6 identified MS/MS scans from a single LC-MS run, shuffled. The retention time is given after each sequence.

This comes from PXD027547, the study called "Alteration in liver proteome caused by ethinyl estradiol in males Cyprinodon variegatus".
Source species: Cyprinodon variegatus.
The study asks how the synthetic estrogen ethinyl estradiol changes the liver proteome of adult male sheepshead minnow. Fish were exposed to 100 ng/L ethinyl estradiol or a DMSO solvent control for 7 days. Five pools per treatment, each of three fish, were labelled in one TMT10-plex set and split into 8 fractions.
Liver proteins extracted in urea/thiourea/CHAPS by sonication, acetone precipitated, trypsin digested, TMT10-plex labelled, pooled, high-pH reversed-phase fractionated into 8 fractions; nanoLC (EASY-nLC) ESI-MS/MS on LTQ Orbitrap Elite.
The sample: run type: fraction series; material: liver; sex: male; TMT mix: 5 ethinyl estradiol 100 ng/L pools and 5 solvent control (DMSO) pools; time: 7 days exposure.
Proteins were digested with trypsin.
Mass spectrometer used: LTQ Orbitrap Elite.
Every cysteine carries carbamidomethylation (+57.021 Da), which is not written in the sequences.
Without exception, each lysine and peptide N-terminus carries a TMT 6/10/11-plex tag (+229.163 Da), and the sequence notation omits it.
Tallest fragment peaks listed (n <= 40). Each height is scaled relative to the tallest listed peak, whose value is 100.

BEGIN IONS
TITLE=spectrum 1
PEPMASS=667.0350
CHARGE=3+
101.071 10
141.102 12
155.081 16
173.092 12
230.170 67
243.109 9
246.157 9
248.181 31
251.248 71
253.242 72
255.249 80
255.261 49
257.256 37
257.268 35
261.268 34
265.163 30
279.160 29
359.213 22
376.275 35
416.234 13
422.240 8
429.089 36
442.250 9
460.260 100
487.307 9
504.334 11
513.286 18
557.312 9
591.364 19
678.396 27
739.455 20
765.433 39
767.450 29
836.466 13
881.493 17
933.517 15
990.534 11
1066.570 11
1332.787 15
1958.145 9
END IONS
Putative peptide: ETPPINQGPASSSQK (almost certain, 99%)
Labelled peaks:
376.275: y1
504.334: y2
591.364: y3
678.396: y4
765.433: y5
836.466: y6
933.517: y7
990.534: y8
359.213: b1
460.260: b2
557.312: b3
767.450: b5
881.493: b6
1066.570: b8
487.307: y2-NH3
442.250: b2-H2O
739.455: a5
422.240: internal PPIN
101.071: Q immonium
230.170: intact tag
tR = 74.0 min

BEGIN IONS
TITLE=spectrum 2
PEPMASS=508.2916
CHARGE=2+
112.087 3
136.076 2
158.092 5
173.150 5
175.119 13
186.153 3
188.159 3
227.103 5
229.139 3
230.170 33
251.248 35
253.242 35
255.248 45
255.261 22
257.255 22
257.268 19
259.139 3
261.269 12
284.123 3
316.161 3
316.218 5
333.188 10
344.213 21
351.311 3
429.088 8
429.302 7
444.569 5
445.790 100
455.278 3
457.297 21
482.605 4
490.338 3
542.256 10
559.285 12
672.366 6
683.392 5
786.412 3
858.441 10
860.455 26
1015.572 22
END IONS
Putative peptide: NLPEGTR (almost certain, 98%)
Labelled peaks:
175.119: y1
333.188: y3
559.285: y5
672.366: y6
344.213: b1
457.297: b2
683.392: b4
158.092: y1-NH3
259.139: y2-NH3
316.161: y3-NH3
542.256: y5-NH3
316.218: a1
429.302: a2
1015.572: p
284.123: internal PEG
112.087: R-NH3 immonium
230.170: intact tag
tR = 50.1 min

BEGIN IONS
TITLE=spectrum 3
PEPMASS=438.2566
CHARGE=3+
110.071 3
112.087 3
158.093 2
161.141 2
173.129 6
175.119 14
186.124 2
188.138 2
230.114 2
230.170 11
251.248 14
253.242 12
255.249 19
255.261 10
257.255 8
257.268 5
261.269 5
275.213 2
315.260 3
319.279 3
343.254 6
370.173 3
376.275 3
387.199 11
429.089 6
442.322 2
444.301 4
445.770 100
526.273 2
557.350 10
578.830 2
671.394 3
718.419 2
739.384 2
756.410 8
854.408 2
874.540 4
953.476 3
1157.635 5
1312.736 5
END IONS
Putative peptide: IVDNVRPDR (almost certain, 99%)
Labelled peaks:
175.119: y1
387.199: y3
756.410: y6
343.254: b1
442.322: b2
557.350: b3
671.394: b4
158.093: y1-NH3
370.173: y3-NH3
526.273: y4-NH3
739.384: y6-NH3
854.408: y7-NH3
953.476: y8-NH3
315.260: a1
112.087: R-NH3 immonium
230.170: intact tag
tR = 60.6 min

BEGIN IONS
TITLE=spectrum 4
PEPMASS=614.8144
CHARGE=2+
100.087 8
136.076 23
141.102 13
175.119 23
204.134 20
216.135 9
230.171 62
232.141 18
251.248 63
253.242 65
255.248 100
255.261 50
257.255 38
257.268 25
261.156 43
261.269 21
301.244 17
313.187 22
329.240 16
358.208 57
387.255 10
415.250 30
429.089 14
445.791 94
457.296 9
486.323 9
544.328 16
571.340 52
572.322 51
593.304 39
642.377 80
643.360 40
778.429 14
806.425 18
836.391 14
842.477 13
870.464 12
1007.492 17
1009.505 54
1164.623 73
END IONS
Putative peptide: VQDAYTM[Oxidation]R (almost certain, 99%)
Labelled peaks:
175.119: y1
329.240: b1
457.296: b2
572.322: b3
643.360: b4
806.425: b5
593.304: y5-CH4SO
836.391: y7-CH4SO
301.244: a1
544.328: a3
778.429: a5
136.076: Y immonium
230.171: intact tag
tR = 59.9 min

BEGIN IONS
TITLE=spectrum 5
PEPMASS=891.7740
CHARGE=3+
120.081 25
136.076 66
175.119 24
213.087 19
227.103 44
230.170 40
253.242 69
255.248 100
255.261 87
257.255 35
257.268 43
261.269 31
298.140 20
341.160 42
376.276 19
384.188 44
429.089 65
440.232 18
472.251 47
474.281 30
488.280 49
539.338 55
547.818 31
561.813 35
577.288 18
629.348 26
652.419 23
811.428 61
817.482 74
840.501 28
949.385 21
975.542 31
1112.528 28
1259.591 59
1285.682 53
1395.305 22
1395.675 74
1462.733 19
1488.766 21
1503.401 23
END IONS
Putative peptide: KDDGTFYEFGEDIPEAPER (almost certain, 99%)
Labelled peaks:
175.119: y1
472.251: y4
811.428: y7
1112.528: y10
1259.591: y11
817.482: b3
975.542: b5
488.280: b5(2+)
561.813: b6(2+)
1285.682: b7
384.188: y3-NH3
341.160: y6-NH3(2+)
298.140: internal PEA
120.081: F immonium
136.076: Y immonium
230.170: intact tag
tR = 127.8 min

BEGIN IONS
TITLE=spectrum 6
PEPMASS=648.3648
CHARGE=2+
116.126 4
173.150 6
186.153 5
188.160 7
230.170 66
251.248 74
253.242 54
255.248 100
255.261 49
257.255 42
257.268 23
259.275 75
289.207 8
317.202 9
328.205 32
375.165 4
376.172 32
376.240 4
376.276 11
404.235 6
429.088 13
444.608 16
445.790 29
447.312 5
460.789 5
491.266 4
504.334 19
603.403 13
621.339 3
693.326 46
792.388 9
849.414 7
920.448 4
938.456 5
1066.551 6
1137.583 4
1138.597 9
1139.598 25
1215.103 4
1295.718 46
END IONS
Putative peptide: SSSSDVGAK (almost certain, 99%)
Labelled peaks:
376.276: y1
447.312: y2
504.334: y3
603.403: y4
317.202: b1
404.235: b2
491.266: b3
693.326: b5
792.388: b6
849.414: b7
920.448: b8
289.207: a1
376.240: a2
1295.718: p
230.170: intact tag
tR = 47.4 min